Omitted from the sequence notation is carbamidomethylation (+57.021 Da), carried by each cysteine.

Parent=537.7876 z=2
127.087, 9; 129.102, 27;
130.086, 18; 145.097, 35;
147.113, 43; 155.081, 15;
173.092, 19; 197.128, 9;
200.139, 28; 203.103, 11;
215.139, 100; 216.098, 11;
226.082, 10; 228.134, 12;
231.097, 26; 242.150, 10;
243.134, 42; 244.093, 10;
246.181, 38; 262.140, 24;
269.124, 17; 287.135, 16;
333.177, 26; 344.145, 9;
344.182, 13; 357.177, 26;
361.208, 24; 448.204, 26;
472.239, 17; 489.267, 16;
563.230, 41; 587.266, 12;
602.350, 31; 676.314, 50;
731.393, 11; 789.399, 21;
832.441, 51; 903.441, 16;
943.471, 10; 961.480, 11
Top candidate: LETELQDVK
Assignment confidence: 99%
Modified residues: none | Elemental formula: C46H79N11O18 | Precursor mass error: +0.2 ppm | Explained intensity: 58% | Bond coverage: 8 of 8 | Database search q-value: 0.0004 | Residues the ladder does not order: none
Matched peaks: 129.102 is y1-H2O, 130.086 is y1-NH3, 147.113 is y1, 203.103 is int. ET-CO, 215.139 is a2, 216.098 is int. QD-CO, 231.097 is int. ET, 242.150 is int. LQ, 243.134 is b2, 244.093 is int. QD, 246.181 is y2, 344.182 is b3, 357.177 is int. LQD, 361.208 is y3, 472.239 is y4-NH3, 489.267 is y4, 602.350 is y5, 731.393 is y6, 832.441 is y7, 943.471 is y8-H2O, 961.480 is y8

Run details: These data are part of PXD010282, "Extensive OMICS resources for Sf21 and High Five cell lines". The study's record names Spodoptera frugiperda and Trichoplusia ni. Recorded for this sample: strain: Sf21; material: cells; extract: tryptic peptides, high pH reversed-phase prefractionated; method: MaxQuant Andromeda peak list, HCD FTMS. Proteins were digested with trypsin. The peak lists were processed by MaxQuant, which moves fragments of known charge to their 1+ m/z.